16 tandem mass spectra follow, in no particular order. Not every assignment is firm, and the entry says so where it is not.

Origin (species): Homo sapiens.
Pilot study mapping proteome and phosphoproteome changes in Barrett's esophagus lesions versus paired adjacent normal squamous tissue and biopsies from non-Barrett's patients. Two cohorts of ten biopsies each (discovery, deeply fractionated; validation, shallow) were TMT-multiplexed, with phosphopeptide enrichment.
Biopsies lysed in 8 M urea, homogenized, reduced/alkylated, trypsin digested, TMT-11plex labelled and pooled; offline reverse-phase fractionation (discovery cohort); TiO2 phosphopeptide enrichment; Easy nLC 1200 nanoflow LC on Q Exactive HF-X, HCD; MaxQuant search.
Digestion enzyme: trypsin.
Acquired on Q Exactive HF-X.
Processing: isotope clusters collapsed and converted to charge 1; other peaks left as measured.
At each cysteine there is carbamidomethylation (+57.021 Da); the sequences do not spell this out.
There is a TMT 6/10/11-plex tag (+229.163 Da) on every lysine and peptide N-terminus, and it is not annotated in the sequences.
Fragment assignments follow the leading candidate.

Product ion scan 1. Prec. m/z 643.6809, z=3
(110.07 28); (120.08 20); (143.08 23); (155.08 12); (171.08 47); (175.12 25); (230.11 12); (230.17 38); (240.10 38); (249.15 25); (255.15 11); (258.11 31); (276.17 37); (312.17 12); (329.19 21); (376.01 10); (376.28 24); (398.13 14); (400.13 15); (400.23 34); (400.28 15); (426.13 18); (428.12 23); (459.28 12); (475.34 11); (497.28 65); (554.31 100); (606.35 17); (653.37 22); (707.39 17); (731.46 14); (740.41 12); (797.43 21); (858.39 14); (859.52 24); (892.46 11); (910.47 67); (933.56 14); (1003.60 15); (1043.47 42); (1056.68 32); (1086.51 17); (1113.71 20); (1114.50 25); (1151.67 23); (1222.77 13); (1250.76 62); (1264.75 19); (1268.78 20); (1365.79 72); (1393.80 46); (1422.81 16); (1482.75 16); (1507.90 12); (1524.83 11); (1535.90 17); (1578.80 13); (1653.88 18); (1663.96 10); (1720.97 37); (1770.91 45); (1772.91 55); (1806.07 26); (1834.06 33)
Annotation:
120.08: immonium F
175.12: y1
230.17: cleaved tag
276.17: y2
933.56: b4
1151.67: b6
1264.75: b7
1365.79: a8
1393.80: b8
1524.83: b9
1653.88: b10
Best hit: MKSQAFIEMETR
Estimated confidence: 90%
Bond coverage: 7 of 11 | Source protein: Matrin-3 (MATR3, P43243) | Neutral mass: 1928.021 Da

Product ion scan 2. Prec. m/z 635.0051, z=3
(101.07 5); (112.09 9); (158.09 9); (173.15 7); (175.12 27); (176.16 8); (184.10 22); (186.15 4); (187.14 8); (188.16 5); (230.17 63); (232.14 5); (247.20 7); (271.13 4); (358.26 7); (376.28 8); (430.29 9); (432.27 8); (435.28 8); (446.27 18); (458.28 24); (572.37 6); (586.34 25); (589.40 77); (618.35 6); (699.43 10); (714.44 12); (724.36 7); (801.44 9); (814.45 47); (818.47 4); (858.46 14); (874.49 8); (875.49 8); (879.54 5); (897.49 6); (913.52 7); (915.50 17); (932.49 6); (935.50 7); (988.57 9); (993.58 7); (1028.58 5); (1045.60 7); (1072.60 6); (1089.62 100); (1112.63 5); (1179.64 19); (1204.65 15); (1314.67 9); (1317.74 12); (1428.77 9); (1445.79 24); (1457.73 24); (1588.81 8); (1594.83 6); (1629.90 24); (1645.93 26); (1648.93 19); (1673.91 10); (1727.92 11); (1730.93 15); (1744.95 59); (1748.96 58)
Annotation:
112.09: immonium R-NH3
158.09: y1-NH3
175.12: y1
230.17: cleaved tag
446.27: y4
724.36: y6
879.54: b3
993.58: b4
1179.64: b6
1457.73: b8
Best hit: EKYNADYDLSAR
Estimated confidence: 90%
Bond coverage: 5 of 11 | Source protein: Metaxin-1 (MTX1, Q13505) | Neutral mass: 1901.993 Da

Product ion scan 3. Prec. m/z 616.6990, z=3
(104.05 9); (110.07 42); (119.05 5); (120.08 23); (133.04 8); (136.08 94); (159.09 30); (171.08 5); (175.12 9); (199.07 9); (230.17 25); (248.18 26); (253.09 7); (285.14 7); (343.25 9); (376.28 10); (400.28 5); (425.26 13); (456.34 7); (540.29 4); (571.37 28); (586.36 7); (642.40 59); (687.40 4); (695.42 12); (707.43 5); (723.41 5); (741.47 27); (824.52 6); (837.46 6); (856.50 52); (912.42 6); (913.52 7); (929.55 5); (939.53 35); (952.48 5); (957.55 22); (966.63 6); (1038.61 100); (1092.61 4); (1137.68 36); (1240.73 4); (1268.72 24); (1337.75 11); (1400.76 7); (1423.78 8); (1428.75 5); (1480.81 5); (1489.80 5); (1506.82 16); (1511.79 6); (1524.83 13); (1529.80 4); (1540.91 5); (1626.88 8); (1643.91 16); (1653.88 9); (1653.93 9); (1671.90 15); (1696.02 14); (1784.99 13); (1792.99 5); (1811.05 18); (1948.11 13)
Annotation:
104.05: immonium M
159.09: immonium W
230.17: cleaved tag
376.28: y1
586.36: b3
687.40: b4
707.43: y4
Best hit: GWLTINNISLMK
Estimated confidence: 90%
Bond coverage: 4 of 11 | Source protein: Dynamin-2 (DNM2, P50570) | Neutral mass: 1847.075 Da

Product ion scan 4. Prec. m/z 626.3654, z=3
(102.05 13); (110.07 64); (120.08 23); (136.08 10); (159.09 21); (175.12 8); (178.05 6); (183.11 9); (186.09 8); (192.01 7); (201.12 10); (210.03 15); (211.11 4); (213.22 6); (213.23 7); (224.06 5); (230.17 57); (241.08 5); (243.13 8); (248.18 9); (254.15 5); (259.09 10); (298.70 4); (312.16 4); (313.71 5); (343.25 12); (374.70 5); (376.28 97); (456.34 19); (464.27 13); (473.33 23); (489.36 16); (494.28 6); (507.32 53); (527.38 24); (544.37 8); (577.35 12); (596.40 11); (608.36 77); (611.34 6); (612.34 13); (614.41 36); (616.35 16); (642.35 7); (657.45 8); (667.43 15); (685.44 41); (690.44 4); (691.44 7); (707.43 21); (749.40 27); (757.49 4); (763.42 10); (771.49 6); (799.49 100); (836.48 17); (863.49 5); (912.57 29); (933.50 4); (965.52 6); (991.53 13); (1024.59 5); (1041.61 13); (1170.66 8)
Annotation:
102.05: immonium E
183.11: internal-VT-H2O
186.09: internal-AN
201.12: internal-VT
230.17: cleaved tag
241.08: internal-EE-H2O
243.13: internal-LE
259.09: internal-EE
343.25: b1
376.28: y1
456.34: b2
507.32: y2
527.38: b3
596.40: b4-H2O
608.36: y3
614.41: b4
657.45: a5
667.43: b5-H2O
685.44: b5
707.43: y4
771.49: a6
799.49: b6
836.48: y5
912.57: b7
965.52: y6
1024.59: b8-NH3
1041.61: b8
1170.66: b9
Best hit: LLASANLEEVTMK
Estimated confidence: 99%
Bond coverage: 12 of 12 | Source protein: Protein DEK (DEK, P35659) | Neutral mass: 1876.074 Da

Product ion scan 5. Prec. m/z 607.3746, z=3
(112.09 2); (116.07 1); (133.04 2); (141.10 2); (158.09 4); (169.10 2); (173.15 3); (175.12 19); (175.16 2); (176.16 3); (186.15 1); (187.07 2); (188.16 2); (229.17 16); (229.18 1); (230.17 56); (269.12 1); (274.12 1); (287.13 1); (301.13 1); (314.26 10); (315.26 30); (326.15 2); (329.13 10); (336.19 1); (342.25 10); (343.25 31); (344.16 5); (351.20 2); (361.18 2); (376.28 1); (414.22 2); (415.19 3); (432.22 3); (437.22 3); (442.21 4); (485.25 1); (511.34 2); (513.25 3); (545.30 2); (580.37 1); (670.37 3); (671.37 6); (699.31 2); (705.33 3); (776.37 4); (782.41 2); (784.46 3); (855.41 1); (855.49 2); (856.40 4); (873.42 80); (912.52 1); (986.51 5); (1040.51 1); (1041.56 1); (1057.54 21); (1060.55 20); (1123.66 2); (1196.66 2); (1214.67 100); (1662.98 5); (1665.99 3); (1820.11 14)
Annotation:
230.17: cleaved tag
376.28: y1
1820.11: p
Best hit: SEALESIKQK
Estimated confidence: 60%
Neutral mass: 1819.102 Da

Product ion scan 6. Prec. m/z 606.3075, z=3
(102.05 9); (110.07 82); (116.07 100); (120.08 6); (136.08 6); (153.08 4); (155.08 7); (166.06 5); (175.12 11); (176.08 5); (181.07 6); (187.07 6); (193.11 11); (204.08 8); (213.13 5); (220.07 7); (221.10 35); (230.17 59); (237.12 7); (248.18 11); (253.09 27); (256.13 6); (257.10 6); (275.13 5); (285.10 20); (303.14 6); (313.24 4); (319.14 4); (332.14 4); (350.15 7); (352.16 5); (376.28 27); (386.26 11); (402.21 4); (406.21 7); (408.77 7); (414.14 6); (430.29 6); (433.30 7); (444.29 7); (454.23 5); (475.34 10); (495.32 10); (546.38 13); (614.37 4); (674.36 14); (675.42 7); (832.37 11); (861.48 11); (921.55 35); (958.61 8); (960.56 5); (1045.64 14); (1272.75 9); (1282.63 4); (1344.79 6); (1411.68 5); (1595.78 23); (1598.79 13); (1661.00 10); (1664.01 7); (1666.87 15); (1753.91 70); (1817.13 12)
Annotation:
102.05: immonium E
120.08: immonium F
175.12: y1
230.17: cleaved tag
832.37: b6-CH4SO
921.55: y6
Best hit: SM[+15.9949]GMEDAFNKGR
Estimated confidence: 35%
Could also be: SMGM[+15.9949]EDAFNKGR [25%]
Positional isomers that this scan does not fully resolve.
Neutral mass: 1815.901 Da

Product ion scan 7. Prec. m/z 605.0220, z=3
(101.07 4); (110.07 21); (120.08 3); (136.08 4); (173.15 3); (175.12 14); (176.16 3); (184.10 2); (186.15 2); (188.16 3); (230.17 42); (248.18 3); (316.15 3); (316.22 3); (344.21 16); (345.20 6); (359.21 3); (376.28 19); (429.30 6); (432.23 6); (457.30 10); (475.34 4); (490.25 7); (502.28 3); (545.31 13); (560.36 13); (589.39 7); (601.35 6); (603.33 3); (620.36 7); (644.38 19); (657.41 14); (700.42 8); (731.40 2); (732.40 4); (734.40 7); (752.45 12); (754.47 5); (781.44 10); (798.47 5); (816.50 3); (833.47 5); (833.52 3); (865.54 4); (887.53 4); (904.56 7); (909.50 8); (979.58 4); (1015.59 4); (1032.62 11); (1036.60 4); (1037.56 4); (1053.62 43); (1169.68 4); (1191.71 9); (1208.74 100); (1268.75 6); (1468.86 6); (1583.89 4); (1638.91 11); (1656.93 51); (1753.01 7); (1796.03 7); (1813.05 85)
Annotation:
101.07: immonium Q
110.07: immonium H
175.12: y1
230.17: cleaved tag
345.20: b1
432.23: b2
545.31: b3
644.38: b4
781.44: b5
816.50: y5-NH3
833.52: y5
887.53: y6-NH3
904.56: y6
909.50: b6
1015.59: y7-NH3
1032.62: y7
1037.56: b8
1169.68: y8
1268.75: y9
1468.86: y11
1813.05: p
Best hit: DSIVHQAGMLKR
Estimated confidence: 99%
Bond coverage: 9 of 11 | Source protein: Actin-related protein 2/3 complex subunit 2 (ARPC2, O15144) | Neutral mass: 1812.044 Da

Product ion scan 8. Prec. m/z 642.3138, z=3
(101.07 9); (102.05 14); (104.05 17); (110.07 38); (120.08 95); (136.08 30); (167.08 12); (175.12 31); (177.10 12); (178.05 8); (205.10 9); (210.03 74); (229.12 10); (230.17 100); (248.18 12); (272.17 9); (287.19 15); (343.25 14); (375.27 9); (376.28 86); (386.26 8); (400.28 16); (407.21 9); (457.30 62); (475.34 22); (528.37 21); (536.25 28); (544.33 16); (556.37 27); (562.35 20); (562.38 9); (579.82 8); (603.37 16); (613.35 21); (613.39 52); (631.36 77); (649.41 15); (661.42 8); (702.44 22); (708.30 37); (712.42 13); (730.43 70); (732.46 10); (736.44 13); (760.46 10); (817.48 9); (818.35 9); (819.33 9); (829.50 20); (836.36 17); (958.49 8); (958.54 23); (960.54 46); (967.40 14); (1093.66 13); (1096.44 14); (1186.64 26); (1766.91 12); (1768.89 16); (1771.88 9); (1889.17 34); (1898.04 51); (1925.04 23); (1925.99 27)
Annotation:
101.07: immonium Q
102.05: immonium E
104.05: immonium M
175.12: y1
230.17: cleaved tag
343.25: b1
407.21: y3
536.25: y4
544.33: b4
603.37: a5
613.35: b5-H2O
631.36: b5
702.44: a6
708.30: y6
712.42: b6-H2O
730.43: b6
818.35: y7-H2O
819.33: y7-NH3
829.50: b7
836.36: y7
958.54: b8
967.40: y8
1096.44: y9
Best hit: ISGGSVVEMQGDEMTR
Estimated confidence: 99%
Bond coverage: 11 of 15 | Source protein: Isocitrate dehydrogenase [NADP] cytoplasmic (IDH1, O75874) | Neutral mass: 1923.920 Da

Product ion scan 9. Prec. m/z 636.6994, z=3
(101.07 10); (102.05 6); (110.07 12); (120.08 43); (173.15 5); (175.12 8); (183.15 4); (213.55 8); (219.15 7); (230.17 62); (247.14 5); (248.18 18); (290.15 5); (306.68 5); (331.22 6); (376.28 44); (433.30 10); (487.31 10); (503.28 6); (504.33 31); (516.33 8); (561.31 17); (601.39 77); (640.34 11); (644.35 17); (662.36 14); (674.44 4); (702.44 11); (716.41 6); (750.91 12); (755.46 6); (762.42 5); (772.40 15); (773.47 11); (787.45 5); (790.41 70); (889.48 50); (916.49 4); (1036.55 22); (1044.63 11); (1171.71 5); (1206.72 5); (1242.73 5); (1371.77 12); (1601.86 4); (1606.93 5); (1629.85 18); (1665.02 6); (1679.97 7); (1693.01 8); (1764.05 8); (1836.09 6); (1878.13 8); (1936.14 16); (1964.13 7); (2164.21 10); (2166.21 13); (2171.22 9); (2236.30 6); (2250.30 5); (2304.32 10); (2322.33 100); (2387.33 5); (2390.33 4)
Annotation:
101.07: immonium Q
102.05: immonium E
120.08: immonium F
219.15: internal-VF-CO
230.17: cleaved tag
247.14: internal-VF
331.22: b1
376.28: y1
487.31: y2-NH3
504.33: y2
561.31: b3
601.39: y3
644.35: b4-H2O
662.36: b4
702.44: y4
755.46: y5-H2O
762.42: a5
772.40: b5-H2O
773.47: y5
790.41: b5
889.48: b6
1036.55: b7
Best hit: TTETQVFVATPQK
Estimated confidence: 99%
Bond coverage: 11 of 12 | Source protein: Histidine--tRNA ligase, mitochondrial (HARS2, P49590) | Neutral mass: 1907.076 Da

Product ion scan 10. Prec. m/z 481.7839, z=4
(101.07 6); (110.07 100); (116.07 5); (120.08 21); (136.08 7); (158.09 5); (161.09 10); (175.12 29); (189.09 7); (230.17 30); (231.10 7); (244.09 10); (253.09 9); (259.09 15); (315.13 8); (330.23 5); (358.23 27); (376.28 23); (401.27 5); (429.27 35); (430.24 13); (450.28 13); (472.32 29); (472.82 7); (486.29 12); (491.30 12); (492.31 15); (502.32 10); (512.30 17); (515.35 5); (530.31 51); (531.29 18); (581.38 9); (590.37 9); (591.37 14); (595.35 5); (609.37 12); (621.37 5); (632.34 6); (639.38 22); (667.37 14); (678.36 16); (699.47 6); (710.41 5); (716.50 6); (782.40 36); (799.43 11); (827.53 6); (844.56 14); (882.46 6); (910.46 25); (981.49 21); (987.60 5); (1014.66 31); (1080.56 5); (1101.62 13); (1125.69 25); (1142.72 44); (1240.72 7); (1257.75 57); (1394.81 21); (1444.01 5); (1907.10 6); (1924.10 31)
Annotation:
101.07: immonium Q
110.07: immonium H
158.09: y1-NH3
175.12: y1
230.17: cleaved tag
244.09: internal-DQ
253.09: internal-HD
315.13: internal-DQA
330.23: a1
358.23: b1
401.27: a2
429.27: b2
502.32: a3
512.30: b3-H2O
515.35: y2-NH3
530.31: b3
639.38: a4
667.37: b4
699.47: y4-NH3
716.50: y4
782.40: b5
827.53: y5-NH3
844.56: y5
882.46: a6
910.46: b6
981.49: b7
1014.66: y7
1080.56: b8
1125.69: y8-NH3
1142.72: y8
1240.72: y9-NH3
1257.75: y9
1394.81: y10
1924.10: p
Best hit: QATHDQAVQALKR
Estimated confidence: 99%
Bond coverage: 10 of 12 | Source protein: Beta-2-syntrophin (SNTB2, Q13425) | Neutral mass: 1923.106 Da

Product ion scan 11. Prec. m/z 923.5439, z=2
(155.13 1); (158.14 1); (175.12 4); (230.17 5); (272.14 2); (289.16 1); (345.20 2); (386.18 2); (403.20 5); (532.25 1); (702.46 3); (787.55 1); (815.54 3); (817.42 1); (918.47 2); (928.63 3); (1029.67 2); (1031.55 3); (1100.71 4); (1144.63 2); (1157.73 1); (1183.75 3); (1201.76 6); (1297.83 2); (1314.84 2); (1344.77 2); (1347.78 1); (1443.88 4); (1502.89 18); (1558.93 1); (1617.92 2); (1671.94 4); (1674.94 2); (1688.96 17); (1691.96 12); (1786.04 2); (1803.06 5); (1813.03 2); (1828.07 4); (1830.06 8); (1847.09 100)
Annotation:
175.12: y1
230.17: cleaved tag
272.14: y2-NH3
289.16: y2
345.20: b1
386.18: y3-NH3
403.20: y3
532.25: y4
702.46: b2
787.55: a3
815.54: b3
817.42: y7
918.47: y8
928.63: b4
1029.67: b5
1031.55: y9
1100.71: b6
1144.63: y10
1183.75: b7-H2O
1201.76: b7
1314.84: b8
1443.88: b9
Best hit: DKILTATIENNR
Estimated confidence: 99%
Bond coverage: 11 of 11 | Source protein: Keratin, type I cytoskeletal 13 (KRT13, P13646) | Neutral mass: 1845.073 Da

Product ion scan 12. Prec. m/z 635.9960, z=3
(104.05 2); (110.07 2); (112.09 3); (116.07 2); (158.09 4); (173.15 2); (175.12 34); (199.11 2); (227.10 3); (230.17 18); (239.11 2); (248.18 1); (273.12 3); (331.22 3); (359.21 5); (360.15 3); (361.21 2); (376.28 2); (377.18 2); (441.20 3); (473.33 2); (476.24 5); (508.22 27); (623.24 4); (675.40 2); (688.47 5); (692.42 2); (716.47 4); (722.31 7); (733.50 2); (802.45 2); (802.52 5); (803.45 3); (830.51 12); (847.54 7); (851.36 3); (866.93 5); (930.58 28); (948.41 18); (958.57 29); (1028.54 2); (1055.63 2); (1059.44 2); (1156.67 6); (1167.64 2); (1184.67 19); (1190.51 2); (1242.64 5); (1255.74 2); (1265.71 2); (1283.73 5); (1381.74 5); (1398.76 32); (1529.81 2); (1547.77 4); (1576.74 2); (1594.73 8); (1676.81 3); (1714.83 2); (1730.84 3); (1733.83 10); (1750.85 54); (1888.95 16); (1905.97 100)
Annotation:
104.05: immonium M
112.09: immonium R-NH3
158.09: y1-NH3
175.12: y1
199.11: internal-PE-CO
227.10: internal-PE
230.17: cleaved tag
273.12: y2-NH3
331.22: a1
359.21: b1
360.15: y3-NH3
377.18: y3
441.20: internal-PEVD
508.22: y4
623.24: y5
688.47: a2
716.47: b2
722.31: y6
802.52: a3
830.51: b3
851.36: y7
930.58: a4
948.41: y8
958.57: b4
1055.63: b5
1059.44: y9-NH3
1156.67: a6
1167.64: b6-NH3
1184.67: b6
1190.51: y10
1255.74: a7
1283.73: b7
1381.74: b8-NH3
1398.76: b8
1529.81: b9
1547.77: y11
1714.83: b11-NH3
1905.97: p
Best hit: EKNQPEVDMSDR
Estimated confidence: 99%
Bond coverage: 10 of 11 | Source protein: Ras suppressor protein 1 (RSU1, Q15404) | Neutral mass: 1904.966 Da

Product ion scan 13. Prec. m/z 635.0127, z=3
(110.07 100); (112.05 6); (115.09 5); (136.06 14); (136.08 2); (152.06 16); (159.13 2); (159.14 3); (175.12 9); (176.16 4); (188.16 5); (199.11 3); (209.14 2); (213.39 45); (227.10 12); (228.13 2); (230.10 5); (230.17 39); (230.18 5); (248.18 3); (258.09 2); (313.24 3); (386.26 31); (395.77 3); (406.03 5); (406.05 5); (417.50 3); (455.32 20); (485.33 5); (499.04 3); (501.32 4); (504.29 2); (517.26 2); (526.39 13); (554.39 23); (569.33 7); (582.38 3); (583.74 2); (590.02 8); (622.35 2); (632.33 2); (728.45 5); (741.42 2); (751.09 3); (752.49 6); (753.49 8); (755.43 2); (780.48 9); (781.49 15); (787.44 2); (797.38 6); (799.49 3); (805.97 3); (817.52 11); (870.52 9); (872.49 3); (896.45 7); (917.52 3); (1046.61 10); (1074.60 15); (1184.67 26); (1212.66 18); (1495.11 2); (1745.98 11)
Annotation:
110.07: immonium H
136.08: immonium Y
175.12: y1
230.17: cleaved tag
501.32: b3
504.29: b8++
517.26: y9++
728.45: b5
797.38: y7
799.49: b6
870.52: b7
896.45: y8
Best hit: GITINAAHVEYSTAAR
Estimated confidence: 90%
Bond coverage: 7 of 15 | Source protein: Elongation factor Tu, mitochondrial (TUFM, P49411) | Neutral mass: 1902.016 Da

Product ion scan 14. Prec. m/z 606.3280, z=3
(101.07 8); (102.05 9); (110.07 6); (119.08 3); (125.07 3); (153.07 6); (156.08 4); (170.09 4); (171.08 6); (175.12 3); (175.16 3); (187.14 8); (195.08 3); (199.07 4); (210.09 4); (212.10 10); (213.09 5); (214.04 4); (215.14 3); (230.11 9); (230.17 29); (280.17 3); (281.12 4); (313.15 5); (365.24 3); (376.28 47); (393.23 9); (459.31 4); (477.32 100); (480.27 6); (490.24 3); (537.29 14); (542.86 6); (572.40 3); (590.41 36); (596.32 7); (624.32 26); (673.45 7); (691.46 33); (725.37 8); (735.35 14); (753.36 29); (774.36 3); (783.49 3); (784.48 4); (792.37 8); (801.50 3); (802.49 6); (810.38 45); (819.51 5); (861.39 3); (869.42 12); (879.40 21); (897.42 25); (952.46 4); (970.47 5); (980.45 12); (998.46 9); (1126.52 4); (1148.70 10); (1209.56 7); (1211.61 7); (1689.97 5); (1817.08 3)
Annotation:
101.07: immonium Q
102.05: immonium E
187.14: internal-TL-CO
212.10: internal-TQ-H2O
215.14: internal-TL
230.11: internal-TQ
230.17: cleaved tag
365.24: a1
376.28: y1
393.23: b1
459.31: y2-H2O
477.32: y2
480.27: b2
537.29: b3
572.40: y3-H2O
590.41: y3
596.32: a4
624.32: b4
673.45: y4-H2O
691.46: y4
725.37: a5
735.35: b5-H2O
753.36: b5
792.37: b6-H2O
801.50: y5-H2O
802.49: y5-NH3
810.38: b6
819.51: y5
869.42: a7
879.40: b7-H2O
897.42: b7
970.47: a8
980.45: b8-H2O
998.46: b8
1126.52: b9
1209.56: b10-H2O
Best hit: YSGSEGSTQTLTK
Estimated confidence: 99%
Bond coverage: 12 of 12 | Source protein: Protein S100-P (S100P, P25815) | Neutral mass: 1815.962 Da

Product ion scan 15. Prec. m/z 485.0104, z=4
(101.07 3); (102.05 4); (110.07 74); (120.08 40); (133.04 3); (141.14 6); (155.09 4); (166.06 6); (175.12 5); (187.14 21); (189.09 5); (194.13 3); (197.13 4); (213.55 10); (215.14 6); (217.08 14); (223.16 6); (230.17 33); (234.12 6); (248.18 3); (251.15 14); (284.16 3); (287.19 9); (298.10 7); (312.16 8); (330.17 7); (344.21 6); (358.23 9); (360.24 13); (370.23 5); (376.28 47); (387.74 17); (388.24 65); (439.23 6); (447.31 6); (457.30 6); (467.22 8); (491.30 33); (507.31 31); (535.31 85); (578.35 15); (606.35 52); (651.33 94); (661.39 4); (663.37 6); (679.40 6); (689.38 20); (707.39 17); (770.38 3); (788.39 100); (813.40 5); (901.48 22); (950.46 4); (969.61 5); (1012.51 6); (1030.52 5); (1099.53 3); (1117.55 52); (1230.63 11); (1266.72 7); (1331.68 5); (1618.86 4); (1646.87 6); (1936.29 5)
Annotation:
102.05: immonium E
110.07: immonium H
120.08: immonium F
133.04: immonium C(cam)
187.14: internal-TL-CO
189.09: internal-SE-CO
197.13: internal-TL-H2O
215.14: internal-TL
217.08: internal-SE
223.16: internal-LH-CO
230.17: cleaved tag
251.15: internal-LH
287.19: b1
298.10: internal-HC
312.16: internal-LSE-H2O
330.17: internal-LSE
360.24: a2
370.23: b2-H2O
376.28: y1
388.24: b2
467.22: internal-SELH
491.30: y2
507.31: a3
535.31: b3
578.35: a4
606.35: b4
651.33: y3
679.40: a5
689.38: b5-H2O
707.39: b5
770.38: y4-H2O
788.39: y4
901.48: y5
1012.51: y6-H2O
1030.52: y6
1099.53: y7-H2O
1117.55: y7
1230.63: y8
1331.68: y9
Best hit: GTFATLSELHCDK
Estimated confidence: 99%
Bond coverage: 12 of 12 | Source protein: Hemoglobin subunit beta (HBB, P68871) | Neutral mass: 1936.012 Da

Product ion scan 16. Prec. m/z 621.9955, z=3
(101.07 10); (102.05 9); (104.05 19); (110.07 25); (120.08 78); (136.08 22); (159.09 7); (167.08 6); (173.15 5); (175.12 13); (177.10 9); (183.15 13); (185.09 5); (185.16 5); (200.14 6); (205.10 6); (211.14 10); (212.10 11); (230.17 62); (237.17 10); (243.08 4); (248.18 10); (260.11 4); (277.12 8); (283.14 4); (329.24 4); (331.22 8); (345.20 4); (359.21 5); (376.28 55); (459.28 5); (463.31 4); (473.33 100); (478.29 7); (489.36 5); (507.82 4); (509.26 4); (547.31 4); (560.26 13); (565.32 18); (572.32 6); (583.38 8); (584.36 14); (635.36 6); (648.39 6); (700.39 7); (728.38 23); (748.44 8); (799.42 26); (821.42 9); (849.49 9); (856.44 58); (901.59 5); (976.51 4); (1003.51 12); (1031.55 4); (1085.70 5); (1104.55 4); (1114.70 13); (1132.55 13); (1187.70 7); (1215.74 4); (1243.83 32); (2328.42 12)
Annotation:
101.07: immonium Q
102.05: immonium E
104.05: immonium M
120.08: immonium F
136.08: immonium Y
177.10: internal-GF-CO
205.10: internal-GF
230.17: cleaved tag
237.17: y2++
260.11: internal-MQ
277.12: internal-FE
331.22: b1
376.28: y1
473.33: y2
478.29: b2
547.31: b3-H2O
565.32: b3
583.38: y3-H2O
584.36: y3-NH3
700.39: a4
728.38: b4
799.42: b5
856.44: b6
1003.51: b7
1104.55: a8
1132.55: b8
Best hit: TFSYAGFEMQPK
Estimated confidence: 99%
Bond coverage: 10 of 11 | Source protein: T-complex protein 1 subunit eta (CCT7, Q99832) | Neutral mass: 1862.965 Da